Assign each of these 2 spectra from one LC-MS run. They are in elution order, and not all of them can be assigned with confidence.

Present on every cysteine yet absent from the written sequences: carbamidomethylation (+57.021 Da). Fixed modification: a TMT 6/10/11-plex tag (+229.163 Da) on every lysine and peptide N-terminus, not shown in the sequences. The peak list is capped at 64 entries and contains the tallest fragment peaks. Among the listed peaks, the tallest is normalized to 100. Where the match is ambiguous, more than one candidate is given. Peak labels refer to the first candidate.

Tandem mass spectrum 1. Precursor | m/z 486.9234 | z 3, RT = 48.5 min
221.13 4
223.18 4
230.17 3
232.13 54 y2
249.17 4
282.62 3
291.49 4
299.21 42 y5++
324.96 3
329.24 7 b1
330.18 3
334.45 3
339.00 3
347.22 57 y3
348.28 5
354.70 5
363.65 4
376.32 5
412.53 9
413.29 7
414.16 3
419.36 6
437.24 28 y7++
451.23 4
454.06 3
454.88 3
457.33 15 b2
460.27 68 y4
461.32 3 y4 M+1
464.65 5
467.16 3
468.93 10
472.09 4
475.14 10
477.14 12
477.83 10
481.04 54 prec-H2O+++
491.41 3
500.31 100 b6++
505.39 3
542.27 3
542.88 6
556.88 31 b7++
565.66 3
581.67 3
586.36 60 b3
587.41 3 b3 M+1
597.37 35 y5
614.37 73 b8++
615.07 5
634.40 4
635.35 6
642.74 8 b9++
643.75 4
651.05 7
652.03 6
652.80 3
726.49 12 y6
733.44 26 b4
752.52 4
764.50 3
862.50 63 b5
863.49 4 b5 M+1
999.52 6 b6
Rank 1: VQEFEHIN(deam)GR
Estimated confidence: confident, 99%
Other candidates: -
Theoretical neutral mass: 1457.7466 Da
Cleavages seen: 9 of 9
Protein: Chromodomain-helicase-DNA-binding protein 3 (CHD3, Q12873)
Organism: Homo sapiens
Residues the ladder does not order: none

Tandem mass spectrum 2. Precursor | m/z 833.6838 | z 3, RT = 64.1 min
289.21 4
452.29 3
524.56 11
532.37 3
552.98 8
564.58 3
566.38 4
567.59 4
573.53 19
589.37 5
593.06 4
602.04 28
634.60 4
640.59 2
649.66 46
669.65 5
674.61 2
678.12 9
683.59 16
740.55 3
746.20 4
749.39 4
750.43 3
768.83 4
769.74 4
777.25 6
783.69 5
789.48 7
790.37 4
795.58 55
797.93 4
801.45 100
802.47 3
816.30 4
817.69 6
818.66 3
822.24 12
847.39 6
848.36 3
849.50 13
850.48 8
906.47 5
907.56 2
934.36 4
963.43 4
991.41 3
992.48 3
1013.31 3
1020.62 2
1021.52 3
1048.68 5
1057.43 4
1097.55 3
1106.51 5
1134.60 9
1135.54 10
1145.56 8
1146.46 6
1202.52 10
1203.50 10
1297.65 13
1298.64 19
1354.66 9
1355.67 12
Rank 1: not identified

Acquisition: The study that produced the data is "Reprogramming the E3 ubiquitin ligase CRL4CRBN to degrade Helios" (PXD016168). Source species: Homo sapiens. Experimental condition: run type: fraction series; strain: Jurkat; material: cells; health: T-cell acute lymphoblastic leukemia cell line; time: 4 hours; tmt channels: vehicle (DMSO) x3, ALV1 1 µM, ALV2 1 µM; fraction: 19. Proteins were proteolysed with trypsin. Spectra were acquired by CID fragmentation; the instrument was Orbitrap Fusion Lumos. Low-resolution MS/MS; allow 0.5 m/z on fragment masses.